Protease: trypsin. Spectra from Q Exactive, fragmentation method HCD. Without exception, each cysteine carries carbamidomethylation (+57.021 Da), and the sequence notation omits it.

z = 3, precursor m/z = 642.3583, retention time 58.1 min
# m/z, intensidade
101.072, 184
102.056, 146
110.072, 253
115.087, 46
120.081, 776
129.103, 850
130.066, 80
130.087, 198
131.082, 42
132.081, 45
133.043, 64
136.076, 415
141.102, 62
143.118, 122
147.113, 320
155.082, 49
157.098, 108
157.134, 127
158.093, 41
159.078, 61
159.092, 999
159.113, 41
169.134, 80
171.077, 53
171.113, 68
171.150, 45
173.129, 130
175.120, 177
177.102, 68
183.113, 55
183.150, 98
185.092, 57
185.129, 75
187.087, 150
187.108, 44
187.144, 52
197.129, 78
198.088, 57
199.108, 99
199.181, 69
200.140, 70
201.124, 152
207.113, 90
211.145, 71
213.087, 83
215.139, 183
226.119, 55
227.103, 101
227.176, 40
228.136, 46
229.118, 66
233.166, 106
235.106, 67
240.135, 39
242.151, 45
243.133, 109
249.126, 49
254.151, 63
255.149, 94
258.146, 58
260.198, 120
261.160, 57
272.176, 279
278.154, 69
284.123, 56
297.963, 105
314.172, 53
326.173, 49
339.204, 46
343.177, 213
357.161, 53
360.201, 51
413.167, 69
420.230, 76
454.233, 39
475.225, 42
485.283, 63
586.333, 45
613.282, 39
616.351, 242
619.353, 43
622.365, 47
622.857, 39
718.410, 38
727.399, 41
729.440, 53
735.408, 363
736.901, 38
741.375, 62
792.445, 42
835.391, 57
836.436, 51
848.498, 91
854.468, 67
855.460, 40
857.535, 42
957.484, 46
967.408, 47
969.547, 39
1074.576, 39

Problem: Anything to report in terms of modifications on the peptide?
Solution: No modifications to list.

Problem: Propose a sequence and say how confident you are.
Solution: GVWIPEGESIKIPVCIK, 99%

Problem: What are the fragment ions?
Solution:
mz,ion
147.113,y1
260.198,y2
420.230,y3
616.351,y5
729.440,y6
857.535,y7
622.365,y11++
735.408,y13++
157.098,b2
343.177,b3
130.087,y1-NH3
129.103,a2
284.123,int PEG
357.161,int PVC
413.167,int PEGE
613.282,int PEGESI
102.056,Imm-E
133.043,Imm-C(cam)
159.092,Imm-W

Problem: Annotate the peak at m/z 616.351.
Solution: It is y5 at m/z 616.351: the last 5 residues (PVCIK), charge 1+.

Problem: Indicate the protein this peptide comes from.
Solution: Receptor tyrosine-protein kinase erbB-3 (ERBB3, P21860, Homo sapiens), residues 726 to 742.

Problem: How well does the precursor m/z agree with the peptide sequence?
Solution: By calculation the m/z is 642.3570, which means an error of +2.0 ppm.